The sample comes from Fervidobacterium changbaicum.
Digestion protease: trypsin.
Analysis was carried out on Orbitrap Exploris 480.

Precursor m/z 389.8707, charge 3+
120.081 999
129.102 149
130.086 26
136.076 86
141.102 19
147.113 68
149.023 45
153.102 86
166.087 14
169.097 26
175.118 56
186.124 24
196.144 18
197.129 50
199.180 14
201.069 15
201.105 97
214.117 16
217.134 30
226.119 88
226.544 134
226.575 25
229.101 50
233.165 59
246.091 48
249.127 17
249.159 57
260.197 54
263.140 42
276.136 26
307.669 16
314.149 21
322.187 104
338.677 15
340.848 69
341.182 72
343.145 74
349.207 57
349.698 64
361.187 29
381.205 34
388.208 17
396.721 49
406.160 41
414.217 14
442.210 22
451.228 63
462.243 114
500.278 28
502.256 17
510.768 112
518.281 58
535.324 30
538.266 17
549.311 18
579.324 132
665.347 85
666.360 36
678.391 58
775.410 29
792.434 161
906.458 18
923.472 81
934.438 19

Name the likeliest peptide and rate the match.
FPMNVKEFR
ID confidence: 99%

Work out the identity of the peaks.
120.081 -> F immonium, 175.118 -> y1, 186.124 -> NV-CO internal, 201.105 -> PM-CO internal, 214.117 -> NV internal, 217.134 -> a2, 226.119 -> y3++, 229.101 -> PM internal, 246.091 -> MN internal, 322.187 -> y2, 340.848 -> y8+++, 341.182 -> y8+++ 13C, 343.145 -> PMN internal, 388.208 -> y6-NH3++, 396.721 -> y6++, 442.210 -> PMNV internal, 451.228 -> y3, 462.243 -> y7++, 502.256 -> y8-NH3++, 510.768 -> y8++, 579.324 -> y4, 678.391 -> y5, 775.410 -> y6-NH3, 792.434 -> y6, 906.458 -> y7-NH3, 923.472 -> y7